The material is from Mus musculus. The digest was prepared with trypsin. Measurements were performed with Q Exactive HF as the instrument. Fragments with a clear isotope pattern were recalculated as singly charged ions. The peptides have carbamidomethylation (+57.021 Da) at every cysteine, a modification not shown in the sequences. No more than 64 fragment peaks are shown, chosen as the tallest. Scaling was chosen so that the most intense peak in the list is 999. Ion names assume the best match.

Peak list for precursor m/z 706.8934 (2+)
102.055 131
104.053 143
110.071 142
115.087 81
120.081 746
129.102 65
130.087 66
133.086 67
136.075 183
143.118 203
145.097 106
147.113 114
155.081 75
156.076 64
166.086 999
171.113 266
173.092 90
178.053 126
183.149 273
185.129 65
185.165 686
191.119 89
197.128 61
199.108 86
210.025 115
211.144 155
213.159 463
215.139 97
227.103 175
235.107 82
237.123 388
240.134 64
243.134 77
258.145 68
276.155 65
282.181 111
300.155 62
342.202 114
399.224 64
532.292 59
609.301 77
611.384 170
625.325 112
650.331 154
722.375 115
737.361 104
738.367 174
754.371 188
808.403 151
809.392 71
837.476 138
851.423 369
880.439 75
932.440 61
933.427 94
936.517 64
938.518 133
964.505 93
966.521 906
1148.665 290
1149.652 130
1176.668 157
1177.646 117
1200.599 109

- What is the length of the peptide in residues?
  Number of residues: 12.

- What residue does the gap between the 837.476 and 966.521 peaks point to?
  Measured gap 129.045 versus residue mass 129.043: a match to glutamate (E).

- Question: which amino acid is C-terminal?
  F (phenylalanine).

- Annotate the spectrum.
  166.086 -> y1, 237.123 -> y2, 213.159 -> b2, 342.202 -> b3, 611.384 -> b5, 837.476 -> b7, 966.521 -> b8, 532.292 -> b9²⁺, 1176.668 -> b10, 185.165 -> a2, 1148.665 -> a10, 183.149 -> int. PI-CO, 185.129 -> int. IA, 199.108 -> int. PE-CO, 211.144 -> int. PI, 215.139 -> int. LE-CO, 227.103 -> int. PE, 243.134 -> int. LE, 282.181 -> int. PIA, 102.055 -> immonium E, 120.081 -> immonium F

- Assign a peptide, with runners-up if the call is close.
  1. VLEIRPEEPIAF - confident, 99%

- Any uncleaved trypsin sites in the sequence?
  None present.